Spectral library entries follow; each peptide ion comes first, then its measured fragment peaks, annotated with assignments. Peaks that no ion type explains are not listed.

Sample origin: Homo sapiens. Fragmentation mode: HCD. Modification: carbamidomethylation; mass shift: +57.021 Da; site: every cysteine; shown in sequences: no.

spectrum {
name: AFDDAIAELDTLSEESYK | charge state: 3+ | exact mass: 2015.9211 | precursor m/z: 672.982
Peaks
mz 147.113 abund 46 (y1+)
mz 191.119 abund 408 (a2+)
mz 201.087 abund 119 (int AE)
mz 201.123 abund 55 (int LS)
mz 217.082 abund 54 (int DT)
mz 219.113 abund 135 (b2+)
mz 229.116 abund 85 (int LD)
mz 231.062 abund 74 (int DD)
mz 302.098 abund 226 (int DDA)
mz 310.177 abund 58 (y2+)
mz 397.207 abund 94 (y3+)
mz 415.182 abund 59 (int DDAI)
mz 520.204 abund 112 (b5+)
mz 526.250 abund 102 (y4+)
mz 655.300 abund 231 (y5+)
mz 704.332 abund 73 (b7+)
mz 742.326 abund 999 (y6+)
mz 855.410 abund 306 (y7+)
mz 956.462 abund 237 (y8+)
mz 1071.485 abund 240 (y9+)
mz 1184.559 abund 81 (y10+)
}
Probability: 99%

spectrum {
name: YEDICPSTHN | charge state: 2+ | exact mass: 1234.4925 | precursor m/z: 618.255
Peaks
mz 102.055 abund 68 (immonium E)
mz 110.072 abund 102 (immonium H)
mz 133.043 abund 108 (immonium C(cam))
mz 136.076 abund 999 (immonium Y)
mz 201.123 abund 114 (int DI-CO)
mz 217.082 abund 23 (int ED-CO)
mz 229.118 abund 43 (int DI)
mz 239.113 abund 46 (int TH)
mz 245.076 abund 36 (int ED)
mz 265.118 abund 662 (a2+)
mz 270.120 abund 255 (y2+)
mz 293.113 abund 384 (b2+)
mz 358.143 abund 21 (y6++)
mz 371.169 abund 74 (y3+)
mz 389.148 abund 55 (int DIC)
mz 408.140 abund 646 (b3+)
mz 423.196 abund 65 (int PSTH)
mz 440.187 abund 18 (y4-H2O+)
mz 458.205 abund 76 (y4+)
mz 493.229 abund 89 (a4+)
mz 521.220 abund 21 (b4+)
mz 537.238 abund 55 (y5-H2O+)
mz 538.233 abund 68 (y5-NH3+)
mz 555.252 abund 691 (y5+)
mz 697.268 abund 67 (y6-H2O+)
mz 698.260 abund 162 (y6-NH3+)
mz 715.282 abund 310 (y6+)
mz 810.348 abund 46 (y7-H2O+)
mz 811.338 abund 47 (y7-NH3+)
mz 828.370 abund 185 (y7+)
mz 925.396 abund 30 (y8-H2O+)
mz 926.357 abund 22 (y8-NH3+)
mz 943.394 abund 337 (y8+)
mz 1072.423 abund 67 (y9+)
}
Probability: 99%